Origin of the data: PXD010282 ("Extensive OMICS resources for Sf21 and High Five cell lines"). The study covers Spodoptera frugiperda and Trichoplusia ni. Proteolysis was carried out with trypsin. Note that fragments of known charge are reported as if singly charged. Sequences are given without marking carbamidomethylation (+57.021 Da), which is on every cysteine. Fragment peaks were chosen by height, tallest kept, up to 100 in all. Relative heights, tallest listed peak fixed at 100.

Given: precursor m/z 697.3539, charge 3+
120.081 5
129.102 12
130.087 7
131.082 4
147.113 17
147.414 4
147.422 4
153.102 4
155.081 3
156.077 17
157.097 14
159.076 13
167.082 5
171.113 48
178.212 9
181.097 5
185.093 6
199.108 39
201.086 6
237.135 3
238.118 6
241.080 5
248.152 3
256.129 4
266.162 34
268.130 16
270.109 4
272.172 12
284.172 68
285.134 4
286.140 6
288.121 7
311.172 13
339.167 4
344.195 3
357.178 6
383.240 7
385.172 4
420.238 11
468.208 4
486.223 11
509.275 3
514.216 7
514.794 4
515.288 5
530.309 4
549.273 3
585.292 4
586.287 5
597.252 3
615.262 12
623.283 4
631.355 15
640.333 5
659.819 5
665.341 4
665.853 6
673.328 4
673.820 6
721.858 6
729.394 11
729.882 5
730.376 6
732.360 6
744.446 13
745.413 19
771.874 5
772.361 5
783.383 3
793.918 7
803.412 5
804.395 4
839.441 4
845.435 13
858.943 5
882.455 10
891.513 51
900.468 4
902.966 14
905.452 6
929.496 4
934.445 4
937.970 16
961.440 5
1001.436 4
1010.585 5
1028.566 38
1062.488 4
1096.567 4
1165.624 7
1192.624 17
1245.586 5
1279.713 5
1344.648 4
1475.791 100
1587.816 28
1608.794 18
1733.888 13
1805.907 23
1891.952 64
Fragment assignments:
147.113	y1
284.172	y2
383.240	y3
530.309	y4
631.355	y5
744.446	y6
891.513	y7
1028.566	y8
514.794	y8++
1165.624	y9
640.333	y10++
1475.791	y12
1733.888	y14
902.966	y15++
1891.952	y16
199.108	b2
286.140	b3
357.178	b4
486.223	b5
615.262	b6
1062.488	b10
673.820	b12++
129.102	y1-H2O
130.087	y1-NH3
266.162	y2-H2O
729.394	y12-H2O++
729.882	y12-NH3++
1587.816	y13-NH3
793.918	y13-H2O++
858.943	y14-NH3++
937.970	y16-NH3++
181.097	b2-H2O
268.130	b3-H2O
339.167	b4-H2O
468.208	b5-H2O
597.252	b6-H2O
771.874	b14-H2O++
772.361	b14-NH3++
171.113	a2
131.082	int(SA-CO)
157.097	int(PS-CO)
159.076	int(SA)
167.082	int(PS-H2O)
185.093	int(PS)
201.086	int(AE)
237.135	int(VH)
238.118	int(PSA-H2O)
256.129	int(PSA)
270.109	int(SAE-H2O)
285.134	int(HF)
288.121	int(SAE)
311.172	int(PVN)
385.172	int(PSAE)
509.275	int(FITF)
514.216	int(PSAEE)
585.292	int(PVNHH)
732.360	int(PVNHHF)
120.081	imm(F)
Proposed peptides:
1. TPSAEEPVNHHFITFVHK: confident, 99%
PTMs: none
Formula: C96H140N26O27
Precursor mass error: +0.8 ppm
Matched intensity: 74%
Cleavages seen: 15 of 17
Neutral mass: 2089.040 Da
Stretches of unproven order: T1-P2, P7-V8